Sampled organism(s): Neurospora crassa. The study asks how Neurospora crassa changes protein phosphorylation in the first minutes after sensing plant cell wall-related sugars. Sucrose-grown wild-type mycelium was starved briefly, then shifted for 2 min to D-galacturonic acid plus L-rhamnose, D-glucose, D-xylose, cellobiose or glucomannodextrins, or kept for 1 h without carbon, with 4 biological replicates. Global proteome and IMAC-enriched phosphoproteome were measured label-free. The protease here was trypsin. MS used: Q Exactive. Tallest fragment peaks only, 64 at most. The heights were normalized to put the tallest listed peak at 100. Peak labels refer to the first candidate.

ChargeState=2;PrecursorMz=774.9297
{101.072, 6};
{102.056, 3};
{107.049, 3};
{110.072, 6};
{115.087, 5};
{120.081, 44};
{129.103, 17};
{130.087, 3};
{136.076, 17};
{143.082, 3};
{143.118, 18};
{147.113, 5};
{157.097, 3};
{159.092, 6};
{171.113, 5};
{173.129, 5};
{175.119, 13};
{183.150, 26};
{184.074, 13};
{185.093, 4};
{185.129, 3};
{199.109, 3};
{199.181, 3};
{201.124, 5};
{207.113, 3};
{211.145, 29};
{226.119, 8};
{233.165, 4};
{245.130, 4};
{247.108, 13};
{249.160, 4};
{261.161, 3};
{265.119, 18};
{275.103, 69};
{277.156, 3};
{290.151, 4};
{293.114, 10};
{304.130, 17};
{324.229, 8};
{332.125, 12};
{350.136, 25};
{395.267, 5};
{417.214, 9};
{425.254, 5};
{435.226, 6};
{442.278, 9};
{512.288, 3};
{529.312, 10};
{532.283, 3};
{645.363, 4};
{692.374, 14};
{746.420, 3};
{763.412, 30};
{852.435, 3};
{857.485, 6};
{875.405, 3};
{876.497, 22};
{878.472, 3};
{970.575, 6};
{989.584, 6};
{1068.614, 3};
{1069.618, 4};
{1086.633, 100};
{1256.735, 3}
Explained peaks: y1 (175.119), y4 (442.278), y5 (529.312), y6 (692.374), y7 (763.412), y8 (876.497), y9 (989.584), y10 (1086.633), y12 (1256.735), b2 (293.114), b3 (350.136), b8 (857.485), y4-NH3 (425.254), y5-NH3 (512.288), y10-H2O (1068.614), b2-H2O (275.103), b3-H2O (332.125), a1 (102.056), a2 (265.119), int(GI-CO) (143.118), int(SP-CO) (157.097), int(GI) (171.113), int(IP-CO) (183.150), int(SP) (185.093), int(IA) (185.129), int(IP) (211.145), int(IPL) (324.229), int(PLIA) (395.267), int(IAYS) (435.226), int(PLIAYS) (645.363), immonium Y (136.076)
Peptide candidates:
  EYGIPLIAYSPLGR	90%
PTMs: none
Formula: C73H113N17O20
Monoisotopic mass: 1547.8348 Da
Error: +6.5 ppm
Residues the ladder does not order: E1-Y2, P11-G13